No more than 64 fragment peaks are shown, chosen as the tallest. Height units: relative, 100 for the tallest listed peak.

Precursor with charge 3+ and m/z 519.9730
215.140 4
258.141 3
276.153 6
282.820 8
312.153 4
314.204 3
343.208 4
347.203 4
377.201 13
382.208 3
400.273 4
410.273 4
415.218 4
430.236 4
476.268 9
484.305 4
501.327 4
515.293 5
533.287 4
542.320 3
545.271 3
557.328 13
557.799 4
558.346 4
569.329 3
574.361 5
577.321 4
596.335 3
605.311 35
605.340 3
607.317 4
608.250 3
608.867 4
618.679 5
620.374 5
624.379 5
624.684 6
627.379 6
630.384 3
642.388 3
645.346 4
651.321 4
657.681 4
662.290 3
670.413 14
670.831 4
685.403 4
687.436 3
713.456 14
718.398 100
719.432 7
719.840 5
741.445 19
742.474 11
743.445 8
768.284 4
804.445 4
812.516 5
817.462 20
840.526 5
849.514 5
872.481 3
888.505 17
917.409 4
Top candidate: KVVTELAVLEVTEK
Match confidence: near certain, 99%
Modifications: none
Chemical formula: C70H124N16O23
Monoisotopic mass: 1556.9025 Da
Precursor error: -3.4 ppm
Backbone bonds with an ion: 8 of 13
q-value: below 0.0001
Ions assigned:
- y_2-18, 258.141
- y_2, 276.153
- y_3, 377.201
- b_4-18, 410.273
- TELA internal, 415.218
- y_4, 476.268
- b_5, 557.328
- y_5, 605.311
- b_6, 670.413
- a_7, 713.456
- y_6, 718.398
- b_7, 741.445
- a_8, 812.516
- y_7, 817.462
- b_8, 840.526
- y_8, 888.505

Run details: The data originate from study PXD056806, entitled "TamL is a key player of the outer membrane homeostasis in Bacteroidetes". Sample origin: Flavobacterium johnsoniae. Sample details: medium: CYE medium. Digestion of the proteins employed trypsin. MS used: timsTOF Pro.